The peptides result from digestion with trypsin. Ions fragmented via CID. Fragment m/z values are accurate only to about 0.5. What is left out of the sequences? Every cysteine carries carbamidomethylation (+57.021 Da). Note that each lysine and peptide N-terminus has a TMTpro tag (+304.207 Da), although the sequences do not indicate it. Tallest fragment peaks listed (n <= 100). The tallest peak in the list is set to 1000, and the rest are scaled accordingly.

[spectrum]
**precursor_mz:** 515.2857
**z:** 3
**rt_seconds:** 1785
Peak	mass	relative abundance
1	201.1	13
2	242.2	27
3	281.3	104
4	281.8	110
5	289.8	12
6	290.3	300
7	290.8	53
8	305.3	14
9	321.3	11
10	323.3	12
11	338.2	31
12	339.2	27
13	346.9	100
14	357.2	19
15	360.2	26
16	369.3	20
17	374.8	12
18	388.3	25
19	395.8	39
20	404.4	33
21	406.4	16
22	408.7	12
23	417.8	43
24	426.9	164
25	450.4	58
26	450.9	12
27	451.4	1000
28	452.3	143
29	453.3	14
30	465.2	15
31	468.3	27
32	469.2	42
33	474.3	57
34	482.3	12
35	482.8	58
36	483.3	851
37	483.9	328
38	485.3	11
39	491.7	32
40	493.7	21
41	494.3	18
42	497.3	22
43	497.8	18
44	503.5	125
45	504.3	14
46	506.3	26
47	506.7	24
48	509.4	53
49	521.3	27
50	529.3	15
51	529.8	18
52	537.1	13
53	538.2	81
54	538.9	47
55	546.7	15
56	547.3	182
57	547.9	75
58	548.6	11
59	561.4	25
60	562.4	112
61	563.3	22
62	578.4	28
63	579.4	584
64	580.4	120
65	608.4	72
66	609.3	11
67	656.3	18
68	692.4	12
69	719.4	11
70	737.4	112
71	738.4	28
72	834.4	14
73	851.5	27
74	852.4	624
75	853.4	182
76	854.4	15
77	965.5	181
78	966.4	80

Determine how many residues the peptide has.
8 residues.

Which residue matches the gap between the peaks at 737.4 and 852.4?
The spacing of 115.0 matches aspartate (D), whose residue mass is 115.0.

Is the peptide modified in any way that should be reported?
The answer is no.

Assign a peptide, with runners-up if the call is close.
TDSEDLQK (prob. 0.99)

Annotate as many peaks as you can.
451.4 (y1) | 483.3 (b6++) | 852.4 (b5) | 579.4 (y2) | 290.3 (y2++) | 547.3 (b7++) | 853.4 (b5 isotope) | 965.5 (b6) | 426.9 (b5++) | 452.3 (y1 isotope) | 503.5 (y6-H2O++) | 737.4 (b4) | 562.4 (y2-NH3) | 346.9 (y3++) | 538.2 (b7-H2O++) | 966.4 (b6 isotope) | 608.4 (b3) | 474.3 (b6-H2O++) | 417.8 (b5-H2O++) | 404.4 (y4++) | 738.4 (b4 isotope) | 521.3 (b2) | 360.2 (b4-H2O++) | 563.3 (y2-NH3 isotope) | 609.3 (b3 isotope)

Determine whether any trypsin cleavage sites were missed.
It has none.